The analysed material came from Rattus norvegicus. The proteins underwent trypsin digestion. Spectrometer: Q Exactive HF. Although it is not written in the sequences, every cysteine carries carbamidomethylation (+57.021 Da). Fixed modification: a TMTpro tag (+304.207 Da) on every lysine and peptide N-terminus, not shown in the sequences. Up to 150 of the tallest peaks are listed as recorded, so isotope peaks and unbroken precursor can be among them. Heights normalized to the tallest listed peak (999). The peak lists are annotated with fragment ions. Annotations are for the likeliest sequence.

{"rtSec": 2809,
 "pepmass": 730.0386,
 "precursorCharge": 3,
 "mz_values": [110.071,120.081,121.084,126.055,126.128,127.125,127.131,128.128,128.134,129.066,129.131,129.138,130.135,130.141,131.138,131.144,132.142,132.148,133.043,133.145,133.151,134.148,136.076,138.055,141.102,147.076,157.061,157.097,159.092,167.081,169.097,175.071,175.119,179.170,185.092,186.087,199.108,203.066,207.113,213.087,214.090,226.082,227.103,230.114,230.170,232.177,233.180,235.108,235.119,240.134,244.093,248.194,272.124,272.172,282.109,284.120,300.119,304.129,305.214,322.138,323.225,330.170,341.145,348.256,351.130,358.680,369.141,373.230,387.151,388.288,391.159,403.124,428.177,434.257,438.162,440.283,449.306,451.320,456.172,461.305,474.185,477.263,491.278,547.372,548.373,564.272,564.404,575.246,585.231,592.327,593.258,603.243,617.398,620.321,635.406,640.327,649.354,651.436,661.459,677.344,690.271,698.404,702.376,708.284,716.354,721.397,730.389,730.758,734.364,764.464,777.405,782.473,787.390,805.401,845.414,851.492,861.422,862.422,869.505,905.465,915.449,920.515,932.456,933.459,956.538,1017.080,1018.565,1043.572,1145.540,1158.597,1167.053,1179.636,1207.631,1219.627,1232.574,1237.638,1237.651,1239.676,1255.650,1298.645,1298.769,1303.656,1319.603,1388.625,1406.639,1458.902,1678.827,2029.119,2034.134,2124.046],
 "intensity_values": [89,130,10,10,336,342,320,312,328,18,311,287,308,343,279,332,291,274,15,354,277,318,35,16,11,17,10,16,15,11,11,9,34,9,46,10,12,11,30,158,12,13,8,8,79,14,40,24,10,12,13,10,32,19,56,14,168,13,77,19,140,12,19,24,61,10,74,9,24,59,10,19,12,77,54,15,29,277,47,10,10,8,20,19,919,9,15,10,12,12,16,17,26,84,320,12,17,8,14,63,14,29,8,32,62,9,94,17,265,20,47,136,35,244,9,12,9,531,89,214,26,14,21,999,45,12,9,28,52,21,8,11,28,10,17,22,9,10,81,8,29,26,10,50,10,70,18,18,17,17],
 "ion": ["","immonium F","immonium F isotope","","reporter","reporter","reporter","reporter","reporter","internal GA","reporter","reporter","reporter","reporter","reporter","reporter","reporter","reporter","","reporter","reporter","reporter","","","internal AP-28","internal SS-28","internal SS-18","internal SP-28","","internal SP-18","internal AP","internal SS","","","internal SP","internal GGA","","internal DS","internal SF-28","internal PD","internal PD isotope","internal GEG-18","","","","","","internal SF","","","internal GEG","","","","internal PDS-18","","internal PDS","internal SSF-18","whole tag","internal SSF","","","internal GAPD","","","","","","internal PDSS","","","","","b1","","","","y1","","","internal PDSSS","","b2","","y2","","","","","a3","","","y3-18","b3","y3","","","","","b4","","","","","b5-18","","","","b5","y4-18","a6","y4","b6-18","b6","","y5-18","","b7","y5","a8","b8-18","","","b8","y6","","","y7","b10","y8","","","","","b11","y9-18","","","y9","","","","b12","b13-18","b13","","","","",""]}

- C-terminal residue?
  Lysine [K].

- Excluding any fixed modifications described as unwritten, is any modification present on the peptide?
  None.

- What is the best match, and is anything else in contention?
  EGEGGAGAPDSSSFSPK, 0.99

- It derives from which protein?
  Microtubule-associated protein 1A (Map1a, P34926), residues 1883 to 1899 (not unique: other genes encoding it, 1).

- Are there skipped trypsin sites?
  None were missed.

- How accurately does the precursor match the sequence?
  The expected m/z is 730.0386, making the error -0.1 ppm.

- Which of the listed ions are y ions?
  y1, y2, y3, y4, y5, y6, y7, y8 and y9.